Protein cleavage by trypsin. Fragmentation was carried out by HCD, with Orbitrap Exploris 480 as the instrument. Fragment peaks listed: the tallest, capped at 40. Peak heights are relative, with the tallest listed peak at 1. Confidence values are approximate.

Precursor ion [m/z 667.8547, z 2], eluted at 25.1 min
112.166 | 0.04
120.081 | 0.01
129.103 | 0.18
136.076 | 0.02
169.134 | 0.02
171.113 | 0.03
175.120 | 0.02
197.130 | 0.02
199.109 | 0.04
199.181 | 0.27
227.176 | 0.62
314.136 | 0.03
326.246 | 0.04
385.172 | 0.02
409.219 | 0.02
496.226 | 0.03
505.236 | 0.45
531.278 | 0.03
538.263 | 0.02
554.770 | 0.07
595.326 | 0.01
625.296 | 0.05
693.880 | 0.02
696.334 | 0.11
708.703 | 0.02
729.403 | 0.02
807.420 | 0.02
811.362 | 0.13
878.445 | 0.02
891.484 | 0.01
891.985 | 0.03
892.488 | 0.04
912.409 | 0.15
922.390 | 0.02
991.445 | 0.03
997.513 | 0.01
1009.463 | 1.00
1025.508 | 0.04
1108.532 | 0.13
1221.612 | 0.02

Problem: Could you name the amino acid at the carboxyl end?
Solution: R, arginine.

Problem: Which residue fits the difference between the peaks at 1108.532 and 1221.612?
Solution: Gap: 113.080 | Match: leucine or isoleucine (L/I) | Residue mass: 113.084

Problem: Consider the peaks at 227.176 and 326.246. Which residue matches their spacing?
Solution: The separation is 99.070, consistent with valine (V) at residue mass 99.068.

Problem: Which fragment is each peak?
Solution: 175.120 is y1, 409.219 is y3, 538.263 is y4, 625.296 is y5, 696.334 is y6, 811.362 is y7, 912.409 is y8, 1009.463 is y9, 505.236 is y9++, 1108.532 is y10, 554.770 is y10++, 1221.612 is y11, 227.176 is b2, 326.246 is b3, 991.445 is y9-H2O, 496.226 is y9-H2O++, 199.181 is a2, 169.134 is internal VP-CO, 171.113 is internal PT-CO, 197.130 is internal VP, 199.109 is internal PT, 314.136 is internal PTD, 385.172 is internal PTDA, 120.081 is imm. F

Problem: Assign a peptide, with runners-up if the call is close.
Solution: ILVPTDASEFSR (0.99)